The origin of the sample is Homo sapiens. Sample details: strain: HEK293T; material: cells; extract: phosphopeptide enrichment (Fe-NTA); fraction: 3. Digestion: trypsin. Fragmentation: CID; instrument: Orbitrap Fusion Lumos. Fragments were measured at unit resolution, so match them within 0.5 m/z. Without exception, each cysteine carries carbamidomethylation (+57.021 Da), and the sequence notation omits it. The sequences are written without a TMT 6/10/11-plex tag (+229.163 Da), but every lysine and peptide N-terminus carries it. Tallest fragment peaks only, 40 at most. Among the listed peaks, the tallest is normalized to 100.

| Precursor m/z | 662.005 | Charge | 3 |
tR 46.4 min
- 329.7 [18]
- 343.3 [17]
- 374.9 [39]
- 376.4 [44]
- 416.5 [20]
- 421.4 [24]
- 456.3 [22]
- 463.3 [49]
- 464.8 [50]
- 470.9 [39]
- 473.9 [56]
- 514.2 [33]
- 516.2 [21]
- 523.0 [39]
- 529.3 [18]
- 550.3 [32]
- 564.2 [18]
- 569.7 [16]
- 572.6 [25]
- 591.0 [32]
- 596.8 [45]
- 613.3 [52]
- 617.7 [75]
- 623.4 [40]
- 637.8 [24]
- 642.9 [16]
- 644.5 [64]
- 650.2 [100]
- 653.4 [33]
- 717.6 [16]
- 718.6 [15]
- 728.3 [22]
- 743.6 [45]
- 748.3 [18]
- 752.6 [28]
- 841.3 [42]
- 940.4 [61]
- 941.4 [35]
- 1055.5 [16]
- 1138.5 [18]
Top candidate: ASQPDLVDT[Phospho]PTSSK (confidence 0.99)
Calculated monoisotopic mass: 1982.9967 Da | Matched intensity: 52% | Cleavages seen: 10 of 13 | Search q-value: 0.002 | Taxon: Homo sapiens | Precursor neutral mass: 1982.993 Da | Order taken from the database: A1-Q3, P10-T11
Fragment assignments: 374.9 [y5++]; 376.4 [y1+]; 416.5 [y6-H3PO4++]; 421.4 [b6++]; 463.3 [y2+]; 470.9 [b7++]; 473.9 [y7-H3PO4++]; 516.2 [b3+]; 523.0 [y7++]; 550.3 [y3+]; 569.7 [b9-H3PO4++]; 572.6 [y8++]; 613.3 [b4+]; 717.6 [b11++]; 728.3 [b5+]; 748.3 [y5+]; 752.6 [b12-H2O++]; 841.3 [b6+]; 940.4 [b7+]; 941.4 [b7+ isotope]; 1055.5 [b8+]; 1138.5 [b9-H3PO4+]